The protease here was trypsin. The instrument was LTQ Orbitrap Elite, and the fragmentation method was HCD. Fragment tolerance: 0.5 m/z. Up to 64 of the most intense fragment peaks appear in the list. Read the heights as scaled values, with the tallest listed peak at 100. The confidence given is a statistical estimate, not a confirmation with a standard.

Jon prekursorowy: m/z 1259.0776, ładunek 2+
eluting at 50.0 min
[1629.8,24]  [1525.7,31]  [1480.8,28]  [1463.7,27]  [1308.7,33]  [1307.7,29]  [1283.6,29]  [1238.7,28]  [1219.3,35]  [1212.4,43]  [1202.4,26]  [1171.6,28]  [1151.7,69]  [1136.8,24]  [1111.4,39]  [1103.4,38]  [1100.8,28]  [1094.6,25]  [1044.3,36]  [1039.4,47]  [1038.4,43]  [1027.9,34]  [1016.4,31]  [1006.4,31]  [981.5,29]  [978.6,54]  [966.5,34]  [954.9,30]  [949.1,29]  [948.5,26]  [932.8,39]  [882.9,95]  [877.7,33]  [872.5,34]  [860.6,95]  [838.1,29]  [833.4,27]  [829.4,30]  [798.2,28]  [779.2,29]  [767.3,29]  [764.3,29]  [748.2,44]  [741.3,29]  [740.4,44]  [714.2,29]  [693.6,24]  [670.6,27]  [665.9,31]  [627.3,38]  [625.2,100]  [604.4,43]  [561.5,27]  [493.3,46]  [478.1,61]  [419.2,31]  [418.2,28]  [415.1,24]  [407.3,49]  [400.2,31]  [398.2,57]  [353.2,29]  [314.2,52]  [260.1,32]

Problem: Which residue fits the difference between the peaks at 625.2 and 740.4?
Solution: gap=115.2; residue=aspartate (D); residue mass=115.0

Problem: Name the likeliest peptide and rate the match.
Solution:
- ISLTNSDM(ox)NSDGDINALDFAM(ox)LK (0.99)

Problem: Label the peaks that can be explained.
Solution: 260.1 (y2) | 314.2 (b3) | 407.3 (y3) | 415.1 (b4) | 478.1 (y4) | 625.2 (y5) | 714.2 (b7-NH3) | 740.4 (y6) | 1038.4 (y9) | 1151.7 (y10) | 1202.4 (y22 2+) | 1525.7 (y14)

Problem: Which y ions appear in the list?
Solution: y2, y3, y4, y5, y6, y9, y10, y14 and y22.